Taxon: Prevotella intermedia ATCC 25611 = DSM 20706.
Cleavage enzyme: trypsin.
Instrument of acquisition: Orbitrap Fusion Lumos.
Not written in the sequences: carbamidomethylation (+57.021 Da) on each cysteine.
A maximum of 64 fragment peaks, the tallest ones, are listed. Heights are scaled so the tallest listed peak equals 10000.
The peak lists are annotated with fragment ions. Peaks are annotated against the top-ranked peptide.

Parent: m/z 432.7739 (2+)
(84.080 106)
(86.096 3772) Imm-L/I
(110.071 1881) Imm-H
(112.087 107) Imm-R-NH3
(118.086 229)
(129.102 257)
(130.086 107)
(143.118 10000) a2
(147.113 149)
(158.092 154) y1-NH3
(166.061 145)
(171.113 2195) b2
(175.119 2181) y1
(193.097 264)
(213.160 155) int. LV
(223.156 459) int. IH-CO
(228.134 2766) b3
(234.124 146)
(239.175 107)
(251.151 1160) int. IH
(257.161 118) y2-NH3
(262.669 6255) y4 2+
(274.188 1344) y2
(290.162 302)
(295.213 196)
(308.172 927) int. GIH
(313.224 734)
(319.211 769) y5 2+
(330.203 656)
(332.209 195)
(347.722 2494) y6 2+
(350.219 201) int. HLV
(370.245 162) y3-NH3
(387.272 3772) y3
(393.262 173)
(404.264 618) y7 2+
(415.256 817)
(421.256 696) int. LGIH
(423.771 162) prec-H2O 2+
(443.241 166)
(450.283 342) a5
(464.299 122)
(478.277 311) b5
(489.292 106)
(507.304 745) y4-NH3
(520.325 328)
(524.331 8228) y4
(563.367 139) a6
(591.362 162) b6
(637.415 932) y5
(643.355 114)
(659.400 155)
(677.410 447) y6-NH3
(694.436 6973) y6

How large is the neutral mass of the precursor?
The m/z less the proton mass (1.00728), all multiplied by 2, is 863.533 Da.

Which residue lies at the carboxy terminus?
Residue: arginine (R).

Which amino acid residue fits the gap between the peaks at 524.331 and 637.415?
Gap 113.084: leucine or isoleucine (L/I), residue mass 113.084.

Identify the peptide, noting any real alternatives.
GLGIHLVR
Confidence: 99%

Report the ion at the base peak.
The signal at m/z 143.118 corresponds to a2, namely the first 2 residues (GL), charge 1+, minus CO.

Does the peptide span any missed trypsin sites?
No site was missed.